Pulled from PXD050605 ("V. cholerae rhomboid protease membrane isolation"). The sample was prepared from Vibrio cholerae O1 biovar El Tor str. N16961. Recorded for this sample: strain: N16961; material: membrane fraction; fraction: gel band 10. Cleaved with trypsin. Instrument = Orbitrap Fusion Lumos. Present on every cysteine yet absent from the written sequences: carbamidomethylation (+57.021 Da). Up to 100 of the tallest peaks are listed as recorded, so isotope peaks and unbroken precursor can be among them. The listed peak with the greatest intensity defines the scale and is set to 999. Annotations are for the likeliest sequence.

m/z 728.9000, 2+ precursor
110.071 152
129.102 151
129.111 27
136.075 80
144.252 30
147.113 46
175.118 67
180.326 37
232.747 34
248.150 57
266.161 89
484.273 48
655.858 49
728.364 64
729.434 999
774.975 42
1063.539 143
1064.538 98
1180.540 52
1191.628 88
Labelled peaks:
147.113: y1
1063.539: y9
1191.628: y10
266.161: b2
129.102: y1-18
248.150: b2-18
110.071: Imm-H
136.075: Imm-Y
1064.538: y9 isotope
Candidates:
* HKKPQQTDYLAK [0.90]
Mods: none
Monoisotopic mass: 1455.7834 Da
Backbone bonds with an ion: 3 of 11
Protein: LysM domain-containing protein (VC_2567, Q9KP12)
Taxon: Vibrio cholerae
Stretches of unproven order: H1-K2, P4-A11